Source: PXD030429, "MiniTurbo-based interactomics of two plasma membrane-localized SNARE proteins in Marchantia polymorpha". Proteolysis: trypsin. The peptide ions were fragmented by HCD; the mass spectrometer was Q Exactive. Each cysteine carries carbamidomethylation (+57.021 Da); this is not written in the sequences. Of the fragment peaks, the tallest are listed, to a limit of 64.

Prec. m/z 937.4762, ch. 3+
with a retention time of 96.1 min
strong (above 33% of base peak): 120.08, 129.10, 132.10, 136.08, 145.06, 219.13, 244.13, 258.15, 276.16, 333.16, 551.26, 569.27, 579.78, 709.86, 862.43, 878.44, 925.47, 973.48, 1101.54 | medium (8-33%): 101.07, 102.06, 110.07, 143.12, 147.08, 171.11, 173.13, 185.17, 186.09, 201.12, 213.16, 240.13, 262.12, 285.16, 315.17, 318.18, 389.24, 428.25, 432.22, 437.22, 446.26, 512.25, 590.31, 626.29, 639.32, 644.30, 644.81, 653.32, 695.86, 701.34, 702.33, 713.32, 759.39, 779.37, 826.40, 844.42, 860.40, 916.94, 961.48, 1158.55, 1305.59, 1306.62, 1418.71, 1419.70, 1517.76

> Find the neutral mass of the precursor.
2809.407 Da, calculated as (m/z − 1.00728) × 3.

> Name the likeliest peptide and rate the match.
1. KLADNCTGLQGFLVFNAVGGGTGSGLGSL (confidence 99%)

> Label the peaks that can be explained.
101.07 is Q immonium, 120.08 is F immonium, 132.10 is y1, 143.12 is int(GL-CO), 145.06 is int(GS), 171.11 is int(GL), 185.17 is int(LV-CO), 186.09 is int(QG), 201.12 is y2-H2O, 213.16 is int(LV), 219.13 is y2, 258.15 is y3-H2O, 262.12 is int(FN), 276.16 is y3, 285.16 is int(NAV), 315.17 is int(GSGL), 318.18 is int(GFL), 333.16 is int(QGF), 389.24 is y4, 428.25 is b4, 432.22 is int(VFNA), 446.26 is y5, 579.78 is b11 2+, 590.31 is y7, 644.30 is b12-H2O 2+, 644.81 is b12-NH3 2+, 653.32 is b12 2+, 701.34 is b13-NH3 2+, 702.33 is b6, 709.86 is b13 2+, 759.39 is b14 2+, 844.42 is y11-H2O, 860.40 is b8, 862.43 is y11, 916.94 is b17-NH3 2+, 925.47 is b17 2+, 961.48 is y12, 973.48 is b9, 1101.54 is b10, 1158.55 is b11, 1418.71 is b13

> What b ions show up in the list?
b4, b6, b8, b9, b10, b11, b12, b13, b14 and b17.

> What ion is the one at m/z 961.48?
m/z 961.48 corresponds to y12, i.e. the last 12 residues (VGGGTGSGLGSL), charge 1+.